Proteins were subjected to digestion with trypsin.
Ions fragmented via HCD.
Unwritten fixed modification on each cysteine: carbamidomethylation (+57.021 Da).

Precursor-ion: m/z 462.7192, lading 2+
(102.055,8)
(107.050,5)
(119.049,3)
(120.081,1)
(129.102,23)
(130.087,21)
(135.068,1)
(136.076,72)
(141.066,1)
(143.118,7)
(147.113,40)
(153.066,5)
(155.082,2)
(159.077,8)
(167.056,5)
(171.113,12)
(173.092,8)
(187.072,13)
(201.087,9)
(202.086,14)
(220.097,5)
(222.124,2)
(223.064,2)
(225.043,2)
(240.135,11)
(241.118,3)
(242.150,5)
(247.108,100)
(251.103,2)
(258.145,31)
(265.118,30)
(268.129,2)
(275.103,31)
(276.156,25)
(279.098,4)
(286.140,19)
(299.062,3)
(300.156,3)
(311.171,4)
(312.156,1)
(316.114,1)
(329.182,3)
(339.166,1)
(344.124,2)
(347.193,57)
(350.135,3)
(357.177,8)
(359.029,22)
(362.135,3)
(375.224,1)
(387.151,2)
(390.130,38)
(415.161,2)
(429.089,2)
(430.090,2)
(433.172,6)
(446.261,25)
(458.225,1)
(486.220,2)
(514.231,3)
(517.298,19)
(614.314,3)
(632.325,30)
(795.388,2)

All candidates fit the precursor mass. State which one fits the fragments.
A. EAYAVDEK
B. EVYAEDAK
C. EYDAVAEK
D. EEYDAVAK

Answer: C (EYDAVAEK). Match counts for b and y ions: 4 for A, 2 for B, 7 for C and 2 for D.

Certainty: confident, 99%
Fragment annotation:
a1	102.055
y1-H2O	129.102
y1-NH3	130.087
imm Y	136.076
internal AV-CO	143.118
y1	147.113
internal DA-CO	159.077
internal AV	171.113
internal AE-CO	173.092
internal DA	187.072
internal AE	201.087
internal AVA	242.150
internal YD-CO	251.103
y2-H2O	258.145
a2	265.118
b2-H2O	275.103
y2	276.156
internal YD	279.098
internal DAV	286.140
internal VAE	300.156
y3-H2O	329.182
y3	347.193
internal YDA	350.135
internal DAVA	357.177
b3-H2O	390.130
y4	446.261
y5	517.298
y6-H2O	614.314
y6	632.325
y7	795.388